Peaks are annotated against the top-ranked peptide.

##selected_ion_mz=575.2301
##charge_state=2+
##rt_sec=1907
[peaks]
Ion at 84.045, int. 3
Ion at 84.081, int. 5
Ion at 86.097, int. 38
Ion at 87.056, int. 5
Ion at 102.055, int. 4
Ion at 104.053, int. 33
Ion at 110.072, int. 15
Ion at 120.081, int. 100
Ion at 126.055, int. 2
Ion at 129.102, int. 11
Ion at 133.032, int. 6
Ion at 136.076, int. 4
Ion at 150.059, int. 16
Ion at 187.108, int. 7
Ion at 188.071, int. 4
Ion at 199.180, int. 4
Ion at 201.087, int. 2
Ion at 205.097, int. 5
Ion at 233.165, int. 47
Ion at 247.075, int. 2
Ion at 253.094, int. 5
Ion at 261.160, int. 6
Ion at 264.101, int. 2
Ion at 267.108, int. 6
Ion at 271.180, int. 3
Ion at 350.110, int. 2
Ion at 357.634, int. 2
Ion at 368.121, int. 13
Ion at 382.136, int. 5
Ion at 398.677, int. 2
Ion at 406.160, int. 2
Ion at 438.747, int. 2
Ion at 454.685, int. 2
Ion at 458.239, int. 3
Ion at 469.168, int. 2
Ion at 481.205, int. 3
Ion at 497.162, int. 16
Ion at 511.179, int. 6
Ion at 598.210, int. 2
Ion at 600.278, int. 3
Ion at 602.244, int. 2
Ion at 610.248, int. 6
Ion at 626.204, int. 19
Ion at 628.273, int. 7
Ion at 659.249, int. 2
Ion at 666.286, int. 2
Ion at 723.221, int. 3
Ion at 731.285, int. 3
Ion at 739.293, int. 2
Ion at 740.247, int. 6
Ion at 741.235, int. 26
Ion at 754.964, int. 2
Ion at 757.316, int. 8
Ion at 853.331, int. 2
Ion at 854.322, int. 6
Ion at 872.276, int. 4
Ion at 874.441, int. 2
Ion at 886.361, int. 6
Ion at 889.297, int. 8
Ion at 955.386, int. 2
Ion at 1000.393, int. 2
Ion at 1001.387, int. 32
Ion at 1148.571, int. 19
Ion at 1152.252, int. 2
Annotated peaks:
- imm E-H2O, 84.045
- imm L/I, 86.097
- imm N, 87.056
- imm E, 102.055
- imm M, 104.053
- imm H, 110.072
- imm F, 120.081
- y1, 150.059
- a2, 233.165
- y2-NH3, 247.075
- internal DH, 253.094
- b2, 261.160
- y2, 264.101
- internal HE, 267.108
- internal DDH, 368.121
- internal DHE, 382.136
- internal LDDH, 481.205
- internal DDHE, 497.162
- internal DHEE, 511.179
- a5, 600.278
- b5, 628.273
- y5, 659.249
- b6-H2O, 739.293
- b6, 757.316
- y7-NH3, 872.276
- b7, 886.361
- y7, 889.297
- b8, 1000.393
Top hit: FLDDHEENM
Confidence: 99%
Calculated monoisotopic mass: 1148.4444 Da | Mass error: +1.1 ppm | Share of listed intensity explained: 64% | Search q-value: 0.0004 | Species: Homo sapiens | Residues the ladder does not order: F1-L2

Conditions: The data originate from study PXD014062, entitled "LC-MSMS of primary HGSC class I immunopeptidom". Sample from Homo sapiens. Recorded for this sample: material: ovarian tumor tissue; clinical group: high-grade serous ovarian carcinoma; extract: MHC class I immunoprecipitated peptides (W6/32). Digestion enzyme: none used. Source instrument: Q Exactive HF.